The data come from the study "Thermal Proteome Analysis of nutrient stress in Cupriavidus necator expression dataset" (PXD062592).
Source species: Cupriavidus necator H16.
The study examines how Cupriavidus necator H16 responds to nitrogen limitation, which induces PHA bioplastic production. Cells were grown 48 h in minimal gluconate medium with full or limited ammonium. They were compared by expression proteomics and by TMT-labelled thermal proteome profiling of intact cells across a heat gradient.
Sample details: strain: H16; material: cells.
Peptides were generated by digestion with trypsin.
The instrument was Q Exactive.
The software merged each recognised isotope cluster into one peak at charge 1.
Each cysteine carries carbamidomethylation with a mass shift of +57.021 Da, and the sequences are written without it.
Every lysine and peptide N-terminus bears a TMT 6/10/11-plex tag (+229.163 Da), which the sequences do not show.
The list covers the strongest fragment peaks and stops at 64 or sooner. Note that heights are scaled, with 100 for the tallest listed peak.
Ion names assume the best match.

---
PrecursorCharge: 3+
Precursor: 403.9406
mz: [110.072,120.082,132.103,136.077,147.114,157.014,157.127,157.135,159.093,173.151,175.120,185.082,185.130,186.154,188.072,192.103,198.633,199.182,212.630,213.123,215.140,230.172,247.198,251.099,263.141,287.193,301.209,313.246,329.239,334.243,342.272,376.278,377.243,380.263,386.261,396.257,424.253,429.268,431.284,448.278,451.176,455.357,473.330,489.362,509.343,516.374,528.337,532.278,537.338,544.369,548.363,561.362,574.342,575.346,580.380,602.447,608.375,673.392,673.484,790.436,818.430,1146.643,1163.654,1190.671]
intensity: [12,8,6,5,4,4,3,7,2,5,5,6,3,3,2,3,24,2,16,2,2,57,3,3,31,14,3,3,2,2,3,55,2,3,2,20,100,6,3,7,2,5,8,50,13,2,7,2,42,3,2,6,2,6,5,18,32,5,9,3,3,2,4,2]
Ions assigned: 376.278 (y1), 489.362 (y2), 602.447 (y3), 673.484 (y4), 287.193 (b1), 424.253 (b2), 212.630 (b2 2+), 537.338 (b3), 608.375 (b4), 396.257 (a2), 509.343 (a3), 580.380 (a4), 157.135 (internal LA-CO), 185.130 (internal LA), 110.072 (Imm-H), 230.172 (tag ion)
Hits:
- GHLAILK [confident]
Modified residues: only the fixed ones | Elemental formula: C51[13C]8H102N12[15N]2O12 | Precursor error: -0.9 ppm | Bond coverage: 6 of 6 | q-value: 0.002 | Observed mass: 1208.800 Da | Order taken from the database: none